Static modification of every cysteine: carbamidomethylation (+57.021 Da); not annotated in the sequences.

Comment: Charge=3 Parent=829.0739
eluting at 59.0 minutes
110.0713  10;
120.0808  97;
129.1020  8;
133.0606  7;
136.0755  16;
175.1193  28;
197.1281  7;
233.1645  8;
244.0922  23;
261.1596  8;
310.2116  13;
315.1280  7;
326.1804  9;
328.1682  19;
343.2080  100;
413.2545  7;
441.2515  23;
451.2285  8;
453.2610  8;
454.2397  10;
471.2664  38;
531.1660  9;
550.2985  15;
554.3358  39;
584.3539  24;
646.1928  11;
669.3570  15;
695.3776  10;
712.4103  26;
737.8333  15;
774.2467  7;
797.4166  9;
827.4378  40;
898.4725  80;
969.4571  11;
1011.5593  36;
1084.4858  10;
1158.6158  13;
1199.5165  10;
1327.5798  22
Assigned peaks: 343.2080 y3 | 120.0808 Imm-F | 898.4725 y8 | 827.4378 y7 | 554.3358 b5 | 471.2664 y4 | 1011.5593 y9 | 175.1193 y1 | 712.4103 y6 | 584.3539 y5 | 441.2515 b4 | 244.0922 int DQ | 1327.5798 b12 | 328.1682 b3 | 669.3570 b6 | 1158.6158 y10 | 310.2116 int PVL | 969.4571 b9 | 1199.5165 b11 | 1084.4858 b10 | 695.3776 y6-NH3 | 454.2397 y4-NH3 | 797.4166 b7 | 326.1804 y3-NH3 | 261.1596 int FL | 233.1645 int FL-CO | 197.1281 int PV | 315.1280 int ADQ | 413.2545 a4
Top candidate: MPVLIDQGDDDQFLADQLQPAR
Probability: 0.98
Precursor mass error: +1.8 ppm
Matched intensity: 87%
Backbone bonds with an ion: 17 of 21
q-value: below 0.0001
Precursor neutral mass: 2484.200 Da
Order taken from the database: M1-V3, G8-D9, P20-A21

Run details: The proteins were cleaved with trypsin. Acquisition details: instrument Q Exactive, fragmentation HCD.